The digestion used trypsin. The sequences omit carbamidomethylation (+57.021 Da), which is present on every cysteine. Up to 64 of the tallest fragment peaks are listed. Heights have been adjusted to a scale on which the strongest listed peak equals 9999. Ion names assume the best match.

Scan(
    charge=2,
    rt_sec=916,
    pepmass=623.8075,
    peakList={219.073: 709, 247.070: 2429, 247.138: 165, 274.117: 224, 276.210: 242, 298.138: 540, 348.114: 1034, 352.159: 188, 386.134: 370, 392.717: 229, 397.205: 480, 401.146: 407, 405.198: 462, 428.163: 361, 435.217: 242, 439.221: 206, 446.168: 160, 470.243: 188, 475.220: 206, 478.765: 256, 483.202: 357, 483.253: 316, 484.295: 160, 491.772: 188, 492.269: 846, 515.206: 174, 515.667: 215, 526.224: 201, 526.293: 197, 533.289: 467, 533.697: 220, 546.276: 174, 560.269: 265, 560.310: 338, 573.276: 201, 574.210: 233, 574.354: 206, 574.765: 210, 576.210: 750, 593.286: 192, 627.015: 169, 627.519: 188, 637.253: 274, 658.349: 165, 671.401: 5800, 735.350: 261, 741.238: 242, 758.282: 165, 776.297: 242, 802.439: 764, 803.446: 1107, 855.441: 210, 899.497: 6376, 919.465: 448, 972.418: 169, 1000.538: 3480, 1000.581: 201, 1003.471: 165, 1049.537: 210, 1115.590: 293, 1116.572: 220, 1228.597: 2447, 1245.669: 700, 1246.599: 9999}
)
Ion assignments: 247.070 -> b2, 298.138 -> PEA internal, 348.114 -> b3, 392.717 -> y7-H2O^2, 397.205 -> PEAV internal, 491.772 -> y9-H2O^2, 492.269 -> y9-NH3^2, 574.354 -> y5, 576.210 -> b5, 671.401 -> y6, 802.439 -> y7, 899.497 -> y8, 972.418 -> b9, 1000.538 -> y9, 1115.590 -> y10, 1246.599 -> prec
Putative peptide: MDTPMPEAVKK (confidence 0.99)
Formula: C53H91N13O17S2
Calculated monoisotopic mass: 1245.6097 Da
Share of listed intensity explained: 68%
Bond coverage: 7 of 10
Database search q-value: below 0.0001
Neutral mass: 1245.600 Da
Stretches of unproven order: E7-V9